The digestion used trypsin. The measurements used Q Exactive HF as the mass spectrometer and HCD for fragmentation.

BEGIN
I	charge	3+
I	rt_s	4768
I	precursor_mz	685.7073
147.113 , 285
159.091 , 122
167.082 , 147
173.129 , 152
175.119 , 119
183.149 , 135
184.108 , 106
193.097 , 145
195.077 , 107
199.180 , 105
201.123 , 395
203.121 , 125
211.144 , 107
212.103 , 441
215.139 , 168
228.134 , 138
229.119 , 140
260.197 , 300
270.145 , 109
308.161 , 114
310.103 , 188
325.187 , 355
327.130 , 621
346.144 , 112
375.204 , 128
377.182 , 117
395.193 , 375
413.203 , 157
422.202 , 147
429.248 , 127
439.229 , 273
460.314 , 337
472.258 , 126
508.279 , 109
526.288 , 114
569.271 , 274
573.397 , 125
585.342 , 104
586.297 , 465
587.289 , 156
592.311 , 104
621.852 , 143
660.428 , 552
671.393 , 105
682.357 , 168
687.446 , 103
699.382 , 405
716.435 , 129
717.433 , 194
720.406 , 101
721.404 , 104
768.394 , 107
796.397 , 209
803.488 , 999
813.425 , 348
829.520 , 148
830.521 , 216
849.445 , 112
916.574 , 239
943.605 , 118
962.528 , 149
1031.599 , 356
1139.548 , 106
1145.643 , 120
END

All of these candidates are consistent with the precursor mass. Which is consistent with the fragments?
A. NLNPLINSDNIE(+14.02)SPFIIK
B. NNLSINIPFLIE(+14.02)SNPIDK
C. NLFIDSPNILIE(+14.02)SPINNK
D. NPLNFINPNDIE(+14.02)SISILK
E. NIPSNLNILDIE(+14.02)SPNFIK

Answer: D

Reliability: probable, 90%
Peak labels:
803.488	y7
327.130	internal PND
660.428	y6
586.297	b5
212.103	b2
699.382	b6
201.123	internal SI
1031.599	y9
325.187	b3
813.425	b7
460.314	y4
260.197	y2
147.113	y1
569.271	b5-NH3
439.229	b4
916.574	y8
796.397	b7-NH3
682.357	b6-NH3
173.129	internal SI-CO
962.528	y17-NH3²⁺
422.202	b4-NH3
621.852	y11²⁺
229.119	internal DI
228.134	internal LN
183.149	internal PL-CO
375.204	internal LNF
472.258	internal PLNF
573.397	y5
1145.643	y10
308.161	b3-NH3
211.144	internal PL
195.077	b2-NH3
184.108	a2
1139.548	b10
671.393	a6
585.342	internal PLNFI